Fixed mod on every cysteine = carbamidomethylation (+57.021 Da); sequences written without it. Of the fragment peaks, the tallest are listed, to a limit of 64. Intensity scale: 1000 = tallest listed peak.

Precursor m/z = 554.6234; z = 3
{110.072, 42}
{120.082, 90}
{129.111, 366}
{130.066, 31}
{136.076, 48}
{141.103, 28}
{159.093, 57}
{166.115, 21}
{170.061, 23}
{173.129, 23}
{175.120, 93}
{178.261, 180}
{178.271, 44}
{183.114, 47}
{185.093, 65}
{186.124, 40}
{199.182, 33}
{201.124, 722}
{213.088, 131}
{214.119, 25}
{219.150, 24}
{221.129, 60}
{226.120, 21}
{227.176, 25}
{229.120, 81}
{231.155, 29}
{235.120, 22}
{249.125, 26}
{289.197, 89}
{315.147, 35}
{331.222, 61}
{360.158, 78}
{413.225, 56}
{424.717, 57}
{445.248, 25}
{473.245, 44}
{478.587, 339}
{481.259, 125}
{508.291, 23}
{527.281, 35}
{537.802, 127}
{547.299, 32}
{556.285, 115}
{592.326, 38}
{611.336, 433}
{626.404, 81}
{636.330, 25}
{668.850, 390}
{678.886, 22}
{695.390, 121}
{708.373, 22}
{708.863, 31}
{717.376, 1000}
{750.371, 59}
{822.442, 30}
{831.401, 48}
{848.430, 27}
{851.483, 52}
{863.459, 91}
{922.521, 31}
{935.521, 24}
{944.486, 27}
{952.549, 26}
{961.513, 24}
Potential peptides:
* DLPDFLLTAESERR: 99%
Mods: none; Monoisotopic mass: 1660.8420 Da; Mass error: +3.8 ppm; Matched intensity: 66%; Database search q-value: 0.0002; Protein's organism: Rhizobium etli; Order not shown by the fragments: D1-L2, T8-E10, S11-E12
Identified fragments:
120.082  imm F
166.115  y2(2+)
175.120  y1
185.093  internal PD-28
199.182  internal LL-28
201.124  a2
213.088  internal PD
227.176  internal LL
229.120  b2
331.222  y2
360.158  internal PDF
424.717  y7(2+)
473.245  internal LPDF
478.587  y12(3+)
481.259  y8(2+)
537.802  y9(2+)
547.299  y4
611.336  y10(2+)
668.850  y11(2+)
708.373  y12-18(2+)
708.863  y12-17(2+)
717.376  y12(2+)
831.401  y7-17
848.430  y7
944.486  y8-17
961.513  y8

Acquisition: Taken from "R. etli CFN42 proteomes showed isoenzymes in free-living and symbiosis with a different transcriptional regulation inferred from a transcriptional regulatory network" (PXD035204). Sample: Rhizobium etli CFN 42. Enzymatic digestion was performed using trypsin. How were the spectra acquired? On LTQ, using HCD.